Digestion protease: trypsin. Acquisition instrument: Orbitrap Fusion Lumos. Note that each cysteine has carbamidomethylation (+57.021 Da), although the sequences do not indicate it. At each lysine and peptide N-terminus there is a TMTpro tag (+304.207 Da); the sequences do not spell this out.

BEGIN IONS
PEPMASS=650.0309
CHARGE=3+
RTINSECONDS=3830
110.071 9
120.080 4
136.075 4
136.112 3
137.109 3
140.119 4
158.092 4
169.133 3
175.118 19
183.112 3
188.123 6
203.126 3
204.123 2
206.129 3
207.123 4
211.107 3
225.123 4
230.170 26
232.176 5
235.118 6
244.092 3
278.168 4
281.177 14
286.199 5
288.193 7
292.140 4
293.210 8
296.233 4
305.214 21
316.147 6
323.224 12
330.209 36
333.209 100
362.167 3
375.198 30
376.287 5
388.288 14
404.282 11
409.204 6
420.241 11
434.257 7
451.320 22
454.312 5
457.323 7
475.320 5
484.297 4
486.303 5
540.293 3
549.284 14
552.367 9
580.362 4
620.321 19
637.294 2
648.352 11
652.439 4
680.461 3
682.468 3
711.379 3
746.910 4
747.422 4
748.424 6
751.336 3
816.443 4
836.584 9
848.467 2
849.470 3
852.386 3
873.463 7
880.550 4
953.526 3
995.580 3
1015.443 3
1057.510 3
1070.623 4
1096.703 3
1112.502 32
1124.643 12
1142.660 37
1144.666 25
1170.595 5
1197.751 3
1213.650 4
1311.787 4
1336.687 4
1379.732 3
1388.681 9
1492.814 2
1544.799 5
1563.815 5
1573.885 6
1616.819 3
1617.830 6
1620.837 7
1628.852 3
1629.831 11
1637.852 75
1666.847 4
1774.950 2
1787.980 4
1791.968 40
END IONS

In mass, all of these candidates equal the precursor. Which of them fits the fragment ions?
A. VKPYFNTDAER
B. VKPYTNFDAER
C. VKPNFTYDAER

Answer: B
Compare the matched b and y ions: 10 for A, 14 for B and 8 for C.

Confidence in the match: almost certain
Annotation: 175.118 [y1]; 375.198 [y3]; 637.294 [y5]; 751.336 [y6]; 852.386 [y7]; 1015.443 [y8]; 1112.502 [y9]; 1544.799 [y10]; 404.282 [b1]; 836.584 [b2]; 1096.703 [b4]; 1197.751 [b5]; 1311.787 [b6]; 1573.885 [b8]; 158.092 [y1-NH3]; 376.287 [a1]; 120.080 [imm(F)]; 136.075 [imm(Y)]; 305.214 [intact tag]